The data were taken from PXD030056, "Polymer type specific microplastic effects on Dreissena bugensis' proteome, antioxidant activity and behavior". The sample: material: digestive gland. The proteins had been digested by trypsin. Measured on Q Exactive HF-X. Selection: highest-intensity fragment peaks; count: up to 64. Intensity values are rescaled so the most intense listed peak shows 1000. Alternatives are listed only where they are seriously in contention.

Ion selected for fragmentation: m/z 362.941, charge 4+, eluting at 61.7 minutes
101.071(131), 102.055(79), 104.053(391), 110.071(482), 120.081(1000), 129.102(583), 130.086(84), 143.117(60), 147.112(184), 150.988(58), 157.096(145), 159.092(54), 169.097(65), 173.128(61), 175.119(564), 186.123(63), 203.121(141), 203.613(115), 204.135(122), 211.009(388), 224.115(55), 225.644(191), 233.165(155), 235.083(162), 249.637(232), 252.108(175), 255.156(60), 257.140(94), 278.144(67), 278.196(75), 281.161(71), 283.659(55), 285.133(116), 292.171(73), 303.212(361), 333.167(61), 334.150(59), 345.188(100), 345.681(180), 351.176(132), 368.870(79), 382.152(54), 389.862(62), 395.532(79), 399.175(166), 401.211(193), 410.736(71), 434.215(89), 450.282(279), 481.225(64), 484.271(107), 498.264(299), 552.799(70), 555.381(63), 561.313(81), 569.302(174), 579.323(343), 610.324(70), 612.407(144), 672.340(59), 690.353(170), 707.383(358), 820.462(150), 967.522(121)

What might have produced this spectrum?
MVNHFIQEFKR
P(correct): 0.99
Other candidates: n/a

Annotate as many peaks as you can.
immonium F 120.081, y1 175.119, immonium H 110.071, immonium M 104.053, y2 303.212, y5 707.383, y4 579.323, y3 450.282, y3(2+) 225.644, y5-NH3(2+) 345.681, internal NH 252.108, y5-NH3 690.353, internal NHF 399.175, y6 820.462, a2 203.121, internal VNH 351.176, immonium Q 101.071, internal HF 285.133, y7(2+) 484.271, y5-H2O(2+) 345.188, internal HF-CO 257.140, y4-H2O 561.313, immonium E 102.055, y8(3+) 368.870, y4-H2O(2+) 281.161, y6(2+) 410.736, y8(2+) 552.799, internal NH-CO 224.115

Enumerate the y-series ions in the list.
y1, y2, y3, y4, y5, y6, y7 and y8.